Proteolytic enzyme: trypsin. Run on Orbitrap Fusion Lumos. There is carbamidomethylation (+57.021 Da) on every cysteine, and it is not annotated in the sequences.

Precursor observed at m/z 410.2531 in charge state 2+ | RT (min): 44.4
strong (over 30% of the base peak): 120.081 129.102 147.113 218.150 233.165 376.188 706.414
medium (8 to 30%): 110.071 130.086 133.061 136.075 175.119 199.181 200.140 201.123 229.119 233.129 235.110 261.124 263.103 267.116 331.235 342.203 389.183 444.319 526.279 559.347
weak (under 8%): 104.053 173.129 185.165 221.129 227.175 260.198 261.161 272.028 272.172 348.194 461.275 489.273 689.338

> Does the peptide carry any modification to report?
No.

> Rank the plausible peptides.
1) LFDLIAK	90%

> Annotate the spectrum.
{"F immonium": 120.081, "y1-H2O": 129.102, "y1-NH3": 130.086, "y1": 147.113, "int(LI-CO)": 199.181, "y2-H2O": 200.140, "y2-NH3": 201.123, "y2": 218.150, "int(LI)": 227.175, "int(DL)": 229.119, "a2": 233.165, "int(FD-CO)": 235.110, "b2": 261.161, "int(FD)": 263.103, "y3": 331.235, "int(DLI)": 342.203, "a3": 348.194, "b3": 376.188, "y4": 444.319, "a4": 461.275, "b4": 489.273, "y5": 559.347, "y6": 706.414}

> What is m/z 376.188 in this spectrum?
The peak at m/z 376.188 is b3: the first 3 residues (LFD), charge 1+.

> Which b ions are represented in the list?
b2, b3 and b4.